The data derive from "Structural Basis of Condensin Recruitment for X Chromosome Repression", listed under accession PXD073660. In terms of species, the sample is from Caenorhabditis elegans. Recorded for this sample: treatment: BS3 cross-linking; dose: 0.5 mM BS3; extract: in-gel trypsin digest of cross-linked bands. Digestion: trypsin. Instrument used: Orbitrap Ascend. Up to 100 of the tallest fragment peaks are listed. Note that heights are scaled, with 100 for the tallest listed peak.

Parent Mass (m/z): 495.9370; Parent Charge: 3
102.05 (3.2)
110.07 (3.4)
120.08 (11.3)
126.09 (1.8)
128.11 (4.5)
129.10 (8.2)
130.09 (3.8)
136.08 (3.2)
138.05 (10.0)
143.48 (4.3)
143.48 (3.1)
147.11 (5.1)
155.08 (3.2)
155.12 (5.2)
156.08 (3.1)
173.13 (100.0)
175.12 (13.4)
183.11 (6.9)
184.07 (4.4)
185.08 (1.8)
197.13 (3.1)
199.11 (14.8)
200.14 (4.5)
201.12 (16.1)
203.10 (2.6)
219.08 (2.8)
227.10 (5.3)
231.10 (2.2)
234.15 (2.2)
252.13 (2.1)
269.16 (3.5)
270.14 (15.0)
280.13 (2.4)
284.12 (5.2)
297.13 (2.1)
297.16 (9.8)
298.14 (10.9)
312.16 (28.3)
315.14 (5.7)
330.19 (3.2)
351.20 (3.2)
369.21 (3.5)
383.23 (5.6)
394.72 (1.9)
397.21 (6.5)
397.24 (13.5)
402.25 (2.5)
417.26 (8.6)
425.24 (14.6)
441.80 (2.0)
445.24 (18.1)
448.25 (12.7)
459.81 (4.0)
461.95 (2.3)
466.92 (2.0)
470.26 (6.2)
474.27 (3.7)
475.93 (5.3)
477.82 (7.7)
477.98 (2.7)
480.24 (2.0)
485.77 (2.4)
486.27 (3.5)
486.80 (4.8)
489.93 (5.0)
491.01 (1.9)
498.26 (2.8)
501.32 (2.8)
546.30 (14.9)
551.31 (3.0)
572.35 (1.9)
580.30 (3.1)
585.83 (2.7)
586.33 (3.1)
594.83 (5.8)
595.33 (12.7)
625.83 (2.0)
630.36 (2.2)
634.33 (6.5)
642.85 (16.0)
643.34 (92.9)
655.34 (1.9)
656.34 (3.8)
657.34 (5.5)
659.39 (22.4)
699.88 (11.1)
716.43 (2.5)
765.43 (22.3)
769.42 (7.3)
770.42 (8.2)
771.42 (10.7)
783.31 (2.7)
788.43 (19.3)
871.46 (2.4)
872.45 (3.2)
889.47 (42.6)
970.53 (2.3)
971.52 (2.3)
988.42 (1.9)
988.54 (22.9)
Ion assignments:
y1 175.12
y3 417.26
y4 546.30
y5 659.39
y5++ 330.19
y6 788.43
y6++ 394.72
y7 889.47
y7++ 445.24
y8 988.54
y9++ 551.31
y10++ 594.83
y11++ 643.34
y12++ 699.88
b2 201.12
b3 298.14
b5 498.26
b12++ 656.34
y6-H2O 770.42
y7-H2O 871.46
y7-NH3 872.45
y8-H2O 970.53
y8-NH3 971.52
y8-H2O++ 485.77
y10-H2O++ 585.83
y11-H2O++ 634.33
b2-H2O 183.11
b3-H2O 280.13
b5-H2O 480.24
b6-NH3 580.30
a2 173.13
a3 270.14
a5 470.26
precursor-H2O+++ 489.93
int. TE-CO 203.10
int. TE 231.10
int. N[-17.0265]SIV 397.21
immonium E 102.05
y10-H2O++ M+1 586.33
Sequence: SLN[-17.0265]SIVTELENKR (75%) / other (25%)